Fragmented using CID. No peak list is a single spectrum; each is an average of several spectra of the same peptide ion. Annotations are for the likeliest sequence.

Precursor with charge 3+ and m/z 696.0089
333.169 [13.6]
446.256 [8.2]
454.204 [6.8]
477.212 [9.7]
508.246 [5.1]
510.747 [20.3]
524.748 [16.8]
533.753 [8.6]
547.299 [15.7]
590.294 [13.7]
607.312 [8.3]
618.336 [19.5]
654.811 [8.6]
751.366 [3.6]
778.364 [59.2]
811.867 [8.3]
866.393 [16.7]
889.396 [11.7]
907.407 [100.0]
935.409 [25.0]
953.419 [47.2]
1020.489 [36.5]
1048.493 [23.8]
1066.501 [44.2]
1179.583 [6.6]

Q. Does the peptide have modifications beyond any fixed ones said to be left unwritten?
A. Yes. Reportable: carbamidomethylation on C14.

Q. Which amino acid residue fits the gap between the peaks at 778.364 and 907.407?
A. The gap comes to 129.043. The residue that fits is glutamate (E), residue mass 129.043.

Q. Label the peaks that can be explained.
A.
| m/z | ion |
|---|---|
| 333.169 | y3 +ADK |
| 446.256 | y4 +I |
| 547.299 | y5 +T |
| 618.336 | y6 +A |
| 778.364 | y7 +C(cam) |
| 907.407 | y8 +E |
| 454.204 | y8²⁺ |
| 1020.489 | y9 +I |
| 510.747 | y9²⁺ |
| 508.246 | b5 |
| 607.312 | b6 +V |
| 751.366 | b8 +SG |
| 866.393 | b9 +D |
| 953.419 | b10 +S |
| 477.212 | b10²⁺ |
| 1066.501 | b11 +L |
| 533.753 | b11²⁺ |
| 1179.583 | b12 +I |
| 590.294 | b12²⁺ |
| 654.811 | b13²⁺ +E |
| 889.396 | y8-H2O |
| 935.409 | b10-H2O |
| 1048.493 | b11-H2O |
| 524.748 | b11-H2O²⁺ |
| 811.867 | b16-H2O²⁺ |

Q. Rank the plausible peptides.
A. DGVHVVSGDSLIEC(cam)ATIADK (0.99)